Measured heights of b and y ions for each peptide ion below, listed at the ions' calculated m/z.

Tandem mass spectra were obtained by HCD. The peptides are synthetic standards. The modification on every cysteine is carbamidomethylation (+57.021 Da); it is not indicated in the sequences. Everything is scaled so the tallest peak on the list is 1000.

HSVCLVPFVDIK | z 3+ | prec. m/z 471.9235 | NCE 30
147.1128 (87) y1
225.0982 (98) b2
242.6023 (170) b4++
260.1969 (240) y2
299.1443 (49) b5++
324.1666 (93) b3
359.7103 (135) y6++
375.2238 (89) y3
474.2922 (105) y4
484.1973 (669) b4
597.2814 (717) b5
621.3607 (103) y5
696.3497 (77) b6
718.4134 (1000) y6

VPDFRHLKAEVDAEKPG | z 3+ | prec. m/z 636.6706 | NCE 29
173.0921 (1000) y2
197.1284 (50) b2
301.1870 (94) y3
312.1554 (30) b3
433.2376 (32) b7++
497.2851 (129) b8++
501.2667 (47) y5
522.2720 (34) y10++
532.8036 (104) b9++
597.3250 (135) b10++
616.2937 (81) y6
646.8591 (94) b11++
704.3726 (148) b12++
715.3621 (47) y7
725.3940 (24) y13++
739.8912 (97) b13++
752.3839 (41) b6
798.9283 (46) y14++
804.4125 (364) b14++
844.4047 (42) y8
856.4418 (242) y15++
865.4679 (74) b7
868.4600 (417) b15++
904.9681 (163) y16++
993.5629 (30) b8
1043.5367 (22) y10

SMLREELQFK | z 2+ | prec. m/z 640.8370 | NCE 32
147.1128 (507) y1
219.0798 (120) b2
294.1812 (680) y2
332.1638 (14) b3
373.6787 (54) b6++
422.2398 (66) y3
430.2207 (71) b7++
488.2650 (64) b4
494.2500 (67) b8++
531.8007 (26) y8++
535.3239 (74) y4
567.7842 (30) b9++
597.3210 (23) y9++
617.3076 (62) b5
664.3665 (33) y5
746.3502 (494) b6
793.4091 (65) y6
859.4342 (505) b7
949.5101 (26) y7
987.4928 (1000) b8
1062.5942 (36) y8
1134.5612 (266) b9

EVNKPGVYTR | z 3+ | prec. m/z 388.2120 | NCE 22
175.1190 (46) y1
220.1186 (278) y3++
229.1183 (40) b2
269.6528 (52) y4++
276.1666 (232) y2
346.6899 (434) y6++
410.7374 (236) y7++
439.2299 (1000) y3
467.7589 (699) y8++
517.2931 (58) y9++
538.2984 (85) y4
595.3198 (137) y5
692.3726 (357) y6

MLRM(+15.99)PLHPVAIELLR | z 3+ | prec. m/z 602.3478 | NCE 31
175.1190 (188) y1
201.1201 (34) b3++
274.6378 (29) b4++
288.2030 (22) y2
323.1642 (20) b5++
379.7062 (23) b6++
401.2871 (74) y3
448.2357 (539) b7++
455.7896 (999) y8++
496.7621 (56) b8++
524.3191 (117) y9++
530.3297 (114) y4
546.2963 (149) b9++
548.2683 (139) b4
638.3569 (38) b11++
643.4138 (202) y5
702.8782 (78) b12++
714.4509 (840) y6
758.4052 (784) b6
759.4202 (322) b13++
813.5193 (278) y7
895.4641 (670) b7
910.5720 (1000) y8

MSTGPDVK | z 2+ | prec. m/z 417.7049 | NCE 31
147.1128 (174) y1
219.0798 (234) b2
246.1812 (209) y2
308.6687 (22) y6++
458.2609 (230) y4
515.2824 (509) y5
616.3301 (613) y6
703.3621 (1000) y7

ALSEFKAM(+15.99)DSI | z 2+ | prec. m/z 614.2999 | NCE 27
132.1019 (112) y1
185.1284 (580) b2
219.1339 (119) y2
272.1605 (124) b3
334.1609 (30) y3
401.2031 (35) b4
481.1963 (12) y4
505.2366 (18) b9++
522.2393 (50) y9++
548.2715 (28) b5
548.7526 (49) b10++
552.2334 (44) y5
578.7814 (31) y10++
676.3665 (10) b6
680.3284 (151) y6
747.4036 (38) b7
827.3968 (384) y7
894.4390 (80) b8
956.4393 (153) y8
1009.4659 (83) b9
1043.4714 (1000) y9
1096.4979 (74) b10
1156.5554 (10) y10

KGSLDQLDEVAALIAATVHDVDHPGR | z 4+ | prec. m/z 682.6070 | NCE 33
175.1190 (31) y1
329.1932 (195) y3
371.7083 (32) b7++
386.2398 (29) b4
429.2218 (59) b8++
463.2408 (58) y13+++
466.2521 (464) y4
466.7203 (270) y8++
493.7431 (269) b9++
500.9354 (35) y14+++
501.2667 (92) b5
516.2545 (96) y9++
543.2773 (348) b10++
566.7783 (191) y10++
578.7958 (341) b11++
581.2791 (66) y5
602.2969 (432) y11++
614.3144 (211) b12++
629.3253 (211) b6
637.8154 (987) y12++
670.8564 (73) b13++
680.3475 (83) y6
694.3575 (1000) y13++
742.4094 (159) b7
750.8995 (528) y14++
786.4181 (521) y15++
795.3744 (165) y7
821.9366 (576) y16++
857.4363 (208) b8
871.4708 (56) y17++
932.4333 (342) y8
986.4789 (817) b9
993.5056 (89) y19++
1031.5017 (98) y9
1085.5474 (243) b10
1132.5494 (86) y10
1156.5845 (113) b11
1203.5865 (57) y11
1227.6216 (266) b12
1274.6237 (94) y12
1340.7056 (105) b13

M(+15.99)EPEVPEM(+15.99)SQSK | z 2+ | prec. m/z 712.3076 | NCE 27
147.1128 (4) y1
234.1448 (23) y2
277.0853 (329) b2
362.2034 (3) y3
374.1380 (29) b3
411.6867 (14) y7++
449.2354 (22) y4
461.2209 (19) y8++
503.1806 (89) b4
574.2686 (1000) y10++
596.2708 (22) y5
602.2490 (193) b5
699.3018 (9) b6
725.3134 (18) y6
822.3662 (922) y7
921.4346 (156) y8
975.3798 (4) b8
1050.4772 (52) y9
1147.5299 (753) y10
1276.5725 (13) y11

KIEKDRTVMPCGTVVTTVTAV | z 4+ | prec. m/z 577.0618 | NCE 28
118.0863 (1000) y1
189.1234 (540) y2
242.1863 (104) b2
290.1711 (62) y3
453.5688 (61) b11+++
506.2585 (237) b13+++
539.2813 (144) b14+++
551.3079 (252) b9++
572.3041 (264) b15+++
599.8343 (83) b10++
605.9867 (84) b16+++
679.8496 (127) b11++
706.3746 (274) b19+++
708.3604 (274) b12++
730.0536 (109) b20+++
758.8842 (395) b13++
808.4184 (639) b14++
857.9526 (273) b15++
908.4764 (174) b16++
959.0002 (141) b17++

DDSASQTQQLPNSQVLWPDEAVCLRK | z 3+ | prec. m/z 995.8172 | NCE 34
147.1128 (34) y1
231.0612 (165) b2
303.2139 (43) y2
318.0932 (139) b3
389.1303 (72) b4
416.2980 (39) y3
438.2420 (25) y7++
476.1623 (60) b5
495.7555 (35) y8++
544.2819 (305) y9++
576.3286 (141) y4
604.2209 (21) b6
637.3215 (89) y10++
675.3970 (80) y5
705.2686 (62) b7
746.4341 (156) y6
833.3271 (23) b8
875.4767 (280) y7
956.4909 (51) y16++
990.5037 (150) y8
1013.0330 (20) y17++
1074.4698 (57) b10
1087.5564 (1000) y9
1255.6447 (30) y21++
1273.6357 (310) y10
1386.7198 (189) y11
1485.7882 (48) y12
1911.9745 (58) y16

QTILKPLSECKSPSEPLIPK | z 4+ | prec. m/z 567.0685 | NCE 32
147.1128 (116) y1
230.1135 (60) b2
244.1656 (1000) y2
284.1969 (316) y5++
343.1976 (22) b3
357.2496 (96) y3
440.7606 (132) y8++
456.2816 (10) b4
470.3337 (52) y4
484.2766 (44) y9++
548.3240 (16) y10++
561.2991 (140) y15+++
567.3865 (348) y5
599.3135 (16) b16+++
603.9975 (76) y16+++
628.3394 (45) y11++
641.6922 (19) y17+++
692.8607 (25) y12++
693.3765 (20) b12++
696.4291 (24) y6
713.0694 (20) y19+++
736.3767 (122) y13++
783.4611 (61) y7
792.9187 (35) y14++
841.4451 (246) y15++
880.5139 (145) y8
905.4926 (32) y16++
967.5459 (64) y9